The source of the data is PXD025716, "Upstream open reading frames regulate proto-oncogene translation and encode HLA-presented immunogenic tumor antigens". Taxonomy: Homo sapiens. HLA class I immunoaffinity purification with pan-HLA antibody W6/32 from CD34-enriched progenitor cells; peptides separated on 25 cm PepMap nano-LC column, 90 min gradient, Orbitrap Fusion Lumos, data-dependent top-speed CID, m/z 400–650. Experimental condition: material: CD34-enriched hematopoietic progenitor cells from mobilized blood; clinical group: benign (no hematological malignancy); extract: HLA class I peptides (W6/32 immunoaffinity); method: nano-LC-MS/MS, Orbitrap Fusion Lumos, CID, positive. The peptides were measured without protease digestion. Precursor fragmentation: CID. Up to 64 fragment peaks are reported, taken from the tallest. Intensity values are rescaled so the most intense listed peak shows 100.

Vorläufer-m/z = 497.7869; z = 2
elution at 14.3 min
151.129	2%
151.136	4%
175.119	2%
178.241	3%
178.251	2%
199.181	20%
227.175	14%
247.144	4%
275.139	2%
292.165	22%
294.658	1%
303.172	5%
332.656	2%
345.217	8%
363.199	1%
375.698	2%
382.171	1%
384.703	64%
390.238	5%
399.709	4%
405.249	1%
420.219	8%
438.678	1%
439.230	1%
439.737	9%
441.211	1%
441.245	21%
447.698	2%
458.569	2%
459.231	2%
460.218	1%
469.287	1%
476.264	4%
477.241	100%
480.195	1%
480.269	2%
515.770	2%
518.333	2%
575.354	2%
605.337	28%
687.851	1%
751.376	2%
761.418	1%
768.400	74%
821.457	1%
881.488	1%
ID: IIYKGGTSR
Estimated confidence: secure, 99%
Elemental formula: C44H75N13O13 | Precursor mass error: -1.5 ppm | Bonds covered: 7 of 8 | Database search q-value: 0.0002 | Source protein: Gelsolin (GSN, P06396) | Position in protein: 545-553 | Precursor neutral mass: 993.559 Da
Annotation:
| m/z | ion |
|---|---|
| 175.119 | y1 |
| 199.181 | a2 |
| 227.175 | b2 |
| 292.165 | internal YK |
| 294.658 | y6-NH3++ |
| 303.172 | y6++ |
| 363.199 | y3 |
| 375.698 | y7-H2O++ |
| 384.703 | y7++ |
| 390.238 | b3 |
| 405.249 | internal IYK |
| 420.219 | y4 |
| 441.245 | y8++ |
| 459.231 | y5-H2O |
| 460.218 | y5-NH3 |
| 477.241 | y5 |
| 518.333 | b4 |
| 575.354 | b5 |
| 605.337 | y6 |
| 751.376 | y7-NH3 |
| 768.400 | y7 |
| 881.488 | y8 |